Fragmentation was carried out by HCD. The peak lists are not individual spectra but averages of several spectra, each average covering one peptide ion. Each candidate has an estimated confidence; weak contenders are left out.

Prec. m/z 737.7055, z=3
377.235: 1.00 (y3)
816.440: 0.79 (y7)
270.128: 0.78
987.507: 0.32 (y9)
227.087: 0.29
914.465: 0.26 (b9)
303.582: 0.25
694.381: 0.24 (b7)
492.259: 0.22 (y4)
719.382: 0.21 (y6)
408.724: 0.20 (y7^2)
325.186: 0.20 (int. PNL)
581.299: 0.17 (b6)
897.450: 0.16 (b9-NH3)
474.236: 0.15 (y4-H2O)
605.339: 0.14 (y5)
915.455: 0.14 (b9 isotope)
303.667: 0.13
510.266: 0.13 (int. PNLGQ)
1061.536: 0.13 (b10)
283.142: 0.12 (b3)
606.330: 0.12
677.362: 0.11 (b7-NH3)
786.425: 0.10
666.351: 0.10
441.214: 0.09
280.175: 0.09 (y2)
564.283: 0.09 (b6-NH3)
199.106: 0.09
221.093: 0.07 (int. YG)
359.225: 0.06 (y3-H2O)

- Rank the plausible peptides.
  APNLGQLYGFYGNPNLDPEK[Label:2H(4)] (99%)

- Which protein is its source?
  Vitamin B12 transporter BtuB (btuB, P06129), residues 415 to 434.